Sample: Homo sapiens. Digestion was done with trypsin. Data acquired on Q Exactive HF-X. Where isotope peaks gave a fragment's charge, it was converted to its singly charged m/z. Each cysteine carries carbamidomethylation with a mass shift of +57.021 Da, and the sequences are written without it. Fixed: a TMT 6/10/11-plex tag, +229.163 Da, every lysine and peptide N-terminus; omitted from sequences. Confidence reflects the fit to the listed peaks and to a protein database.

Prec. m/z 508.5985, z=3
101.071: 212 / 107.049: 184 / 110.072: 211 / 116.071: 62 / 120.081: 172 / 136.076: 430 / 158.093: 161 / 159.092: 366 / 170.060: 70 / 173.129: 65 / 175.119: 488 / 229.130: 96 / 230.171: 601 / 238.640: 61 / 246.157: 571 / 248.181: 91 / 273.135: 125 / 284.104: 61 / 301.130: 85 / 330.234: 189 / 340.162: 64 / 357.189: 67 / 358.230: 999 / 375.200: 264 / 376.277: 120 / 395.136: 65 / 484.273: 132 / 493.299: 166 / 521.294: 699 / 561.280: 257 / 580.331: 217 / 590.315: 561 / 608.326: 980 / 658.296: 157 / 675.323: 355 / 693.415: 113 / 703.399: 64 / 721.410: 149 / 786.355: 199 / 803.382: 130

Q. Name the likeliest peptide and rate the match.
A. QYSLQNWEAR (99%)

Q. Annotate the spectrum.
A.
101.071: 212 [imm(Q)] / 107.049: 184 [unknown] / 110.072: 211 [unknown] / 116.071: 62 [unknown] / 120.081: 172 [unknown] / 136.076: 430 [imm(Y)] / 158.093: 161 [y1-NH3] / 159.092: 366 [imm(W)] / 170.060: 70 [unknown] / 173.129: 65 [unknown] / 175.119: 488 [y1] / 229.130: 96 [y2-NH3] / 230.171: 601 [whole tag] / 238.640: 61 [unknown] / 246.157: 571 [y2] / 248.181: 91 [unknown] / 273.135: 125 [internal NW-CO] / 284.104: 61 [unknown] / 301.130: 85 [internal NW] / 330.234: 189 [a1] / 340.162: 64 [unknown] / 357.189: 67 [y3-H2O] / 358.230: 999 [b1] / 375.200: 264 [y3] / 376.277: 120 [unknown] / 395.136: 65 [unknown] / 484.273: 132 [unknown] / 493.299: 166 [a2] / 521.294: 699 [b2] / 561.280: 257 [y4] / 580.331: 217 [a3] / 590.315: 561 [b3-H2O] / 608.326: 980 [b3] / 658.296: 157 [y5-NH3] / 675.323: 355 [y5] / 693.415: 113 [a4] / 703.399: 64 [b4-H2O] / 721.410: 149 [b4] / 786.355: 199 [y6-NH3] / 803.382: 130 [y6]

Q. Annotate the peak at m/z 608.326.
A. That's b3 at m/z 608.326, in other words the first 3 residues (QYS), charge 1+.

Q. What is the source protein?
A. Glutathione synthetase (GSS, P48637), residues 274 to 283.

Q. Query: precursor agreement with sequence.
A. Theory gives m/z 508.5983; the error is then +0.4 ppm.